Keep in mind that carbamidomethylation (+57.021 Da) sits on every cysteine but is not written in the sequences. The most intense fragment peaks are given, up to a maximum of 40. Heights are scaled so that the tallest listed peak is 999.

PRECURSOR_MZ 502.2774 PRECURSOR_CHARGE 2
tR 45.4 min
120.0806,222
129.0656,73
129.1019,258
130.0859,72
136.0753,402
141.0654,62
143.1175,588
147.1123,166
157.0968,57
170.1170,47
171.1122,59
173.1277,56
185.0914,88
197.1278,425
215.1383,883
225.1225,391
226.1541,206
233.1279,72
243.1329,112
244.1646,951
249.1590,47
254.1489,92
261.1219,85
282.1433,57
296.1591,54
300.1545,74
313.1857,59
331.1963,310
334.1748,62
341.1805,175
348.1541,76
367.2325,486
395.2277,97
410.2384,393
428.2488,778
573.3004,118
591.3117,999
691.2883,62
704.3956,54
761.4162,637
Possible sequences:
#1 ELGIYPSPK: confident
Modified residues: none | Elemental formula: C47H74N10O14 | Precursor mass error: +1.6 ppm | Bonds covered: 7 of 8 | Organism: Saccharomyces cerevisiae
Peaks accounted for:
mz,ion
147.1123,y1
244.1646,y2
331.1963,y3
428.2488,y4
591.3117,y5
296.1591,y5++
704.3956,y6
761.4162,y7
243.1329,b2
300.1545,b3
129.1019,y1-H2O
130.0859,y1-NH3
226.1541,y2-H2O
313.1857,y3-H2O
410.2384,y4-H2O
573.3004,y5-H2O
225.1225,b2-H2O
282.1433,b3-H2O
395.2277,b4-H2O
215.1383,a2
143.1175,LG-CO internal
157.0968,PS-CO internal
171.1122,LG internal
185.0914,PS internal
233.1279,YP-CO internal
261.1219,YP internal
334.1748,GIY internal
348.1541,YPS internal
136.0753,Imm-Y

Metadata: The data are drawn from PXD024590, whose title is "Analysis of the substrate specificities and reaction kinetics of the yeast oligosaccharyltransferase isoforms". Species sampled: Saccharomyces cerevisiae. Recorded for this sample: strain: BY4742 derivative; material: purified oligosaccharyltransferase complex; genotype: OST3 complex only (ost6 deletion, OST3 overexpression, OST4-1D4 tag); extract: tryptic peptides, EndoH deglycosylated. enzyme=trypsin. Data were collected with HCD fragmentation on Q Exactive.